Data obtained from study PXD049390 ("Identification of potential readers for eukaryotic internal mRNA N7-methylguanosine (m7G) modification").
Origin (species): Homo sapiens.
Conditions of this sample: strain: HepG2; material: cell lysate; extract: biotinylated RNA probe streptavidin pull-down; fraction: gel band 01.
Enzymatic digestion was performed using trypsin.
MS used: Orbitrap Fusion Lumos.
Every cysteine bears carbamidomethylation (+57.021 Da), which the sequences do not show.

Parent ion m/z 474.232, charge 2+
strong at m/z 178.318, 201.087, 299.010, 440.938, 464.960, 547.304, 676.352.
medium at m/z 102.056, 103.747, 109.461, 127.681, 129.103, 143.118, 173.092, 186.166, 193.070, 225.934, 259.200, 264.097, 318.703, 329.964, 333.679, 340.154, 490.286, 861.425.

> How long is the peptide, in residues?
9 amino acid residues.

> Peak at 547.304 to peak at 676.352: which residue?
Spacing 129.048 -> glutamate (E), residue mass 129.043.

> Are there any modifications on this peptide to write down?
Nope.

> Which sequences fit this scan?
EAAEGPFAR - 99%

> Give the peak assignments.
a1: 102.056
a2: 173.092
b2: 201.087
y4: 490.286
y5: 547.304
y6: 676.352